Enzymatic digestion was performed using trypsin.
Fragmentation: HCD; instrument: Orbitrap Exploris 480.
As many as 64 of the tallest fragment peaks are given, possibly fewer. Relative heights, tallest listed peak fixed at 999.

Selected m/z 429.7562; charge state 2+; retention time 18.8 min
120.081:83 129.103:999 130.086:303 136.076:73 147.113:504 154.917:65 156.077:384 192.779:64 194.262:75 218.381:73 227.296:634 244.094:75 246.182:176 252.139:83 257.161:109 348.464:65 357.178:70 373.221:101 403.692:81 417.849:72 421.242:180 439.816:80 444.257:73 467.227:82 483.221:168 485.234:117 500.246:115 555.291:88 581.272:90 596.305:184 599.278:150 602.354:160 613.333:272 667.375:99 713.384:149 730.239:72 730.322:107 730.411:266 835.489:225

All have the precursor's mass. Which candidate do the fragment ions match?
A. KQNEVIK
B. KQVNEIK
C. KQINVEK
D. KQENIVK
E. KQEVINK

Candidate D: KQENIVK.

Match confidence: near certain, 99%
Assignments:
129.103	y(1)-H2O
130.086	y(1)-NH3
147.113	y(1)
246.182	y(2)
257.161	b(2)
357.178	int(ENI)
421.242	prec-NH3^2+
483.221	b(4)-NH3
485.234	int(QENI)
500.246	b(4)
596.305	b(5)-NH3
602.354	y(5)
613.333	b(5)
713.384	y(6)-NH3
730.411	y(6)